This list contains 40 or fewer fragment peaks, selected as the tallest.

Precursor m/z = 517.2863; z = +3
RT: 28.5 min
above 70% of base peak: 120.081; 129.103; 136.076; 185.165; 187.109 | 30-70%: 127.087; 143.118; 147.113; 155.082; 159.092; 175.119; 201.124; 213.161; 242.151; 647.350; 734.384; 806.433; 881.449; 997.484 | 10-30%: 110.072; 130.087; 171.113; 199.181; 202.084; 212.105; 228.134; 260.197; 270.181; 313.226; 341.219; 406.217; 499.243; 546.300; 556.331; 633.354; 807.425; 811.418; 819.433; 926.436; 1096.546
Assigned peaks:
- y1, 175.119
- y7, 811.418
- y7^2, 406.217
- y8, 926.436
- y9, 997.484
- y9^2, 499.243
- y10, 1096.546
- b2, 213.161
- b3, 270.181
- b4, 341.219
- a2, 185.165
- a4, 313.226
- internal VGA, 228.134
- internal GAI, 242.151
- immonium H, 110.072
Candidates, best first:
1. IVGAIVADTQAHAQR (confidence 99%)
Modifications: none; Elemental formula: C66H112N22O21; Calculated mass: 1548.8372 Da; Backbone bonds with an ion: 8 of 14; Order not fixed by the main ion series: I1-V2, T9-Q14

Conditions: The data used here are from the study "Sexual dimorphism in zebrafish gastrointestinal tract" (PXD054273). Material from Danio rerio was analysed. Proteins were proteolysed with trypsin. Setup: Q Exactive HF, HCD.